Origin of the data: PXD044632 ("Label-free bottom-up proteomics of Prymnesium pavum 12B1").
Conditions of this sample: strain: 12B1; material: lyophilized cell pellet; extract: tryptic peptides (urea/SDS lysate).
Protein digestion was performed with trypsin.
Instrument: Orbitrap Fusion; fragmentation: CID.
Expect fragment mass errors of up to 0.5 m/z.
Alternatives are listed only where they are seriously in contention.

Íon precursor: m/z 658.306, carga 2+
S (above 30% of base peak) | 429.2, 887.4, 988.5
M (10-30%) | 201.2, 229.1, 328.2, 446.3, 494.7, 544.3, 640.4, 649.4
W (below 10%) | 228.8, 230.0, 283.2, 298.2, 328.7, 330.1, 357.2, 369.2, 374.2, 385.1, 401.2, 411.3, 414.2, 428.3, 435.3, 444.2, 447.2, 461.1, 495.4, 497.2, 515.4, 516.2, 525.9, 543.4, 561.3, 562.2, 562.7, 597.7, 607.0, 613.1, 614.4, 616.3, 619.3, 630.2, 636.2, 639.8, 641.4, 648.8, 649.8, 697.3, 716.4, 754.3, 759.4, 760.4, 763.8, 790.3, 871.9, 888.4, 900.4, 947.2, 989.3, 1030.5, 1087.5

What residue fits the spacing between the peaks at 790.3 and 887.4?
Taking the difference yields 97.1, in agreement with proline (P), residue mass 97.1.

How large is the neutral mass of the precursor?
1314.597 Da, where the mass equals 2 times (m/z − 1.00728).

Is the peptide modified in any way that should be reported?
Modifications to report: none.

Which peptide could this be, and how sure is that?
DLVTPGNGEEER - very high

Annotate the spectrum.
{"201.2": "a_2", "229.1": "b_2", "328.2": "b_3", "401.2": "a_4", "411.3": "b_4-H2O", "429.2": "b_4", "444.2": "y_8++", "494.7": "y_9++", "544.3": "y_10++ or y_4-H2O", "619.3": "y_5", "649.4": "precursor-H2O++", "790.3": "y_7", "887.4": "y_8", "888.4": "y_8 iso1", "988.5": "y_9", "989.3": "y_9 iso1", "1087.5": "y_10"}

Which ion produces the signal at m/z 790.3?
m/z 790.3 is labelled y_7, which refers to the last 7 residues (GNGEEER), charge 1+.

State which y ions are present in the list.
y5, y7, y8, y9 and y10.

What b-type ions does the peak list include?
b2, b3 and b4.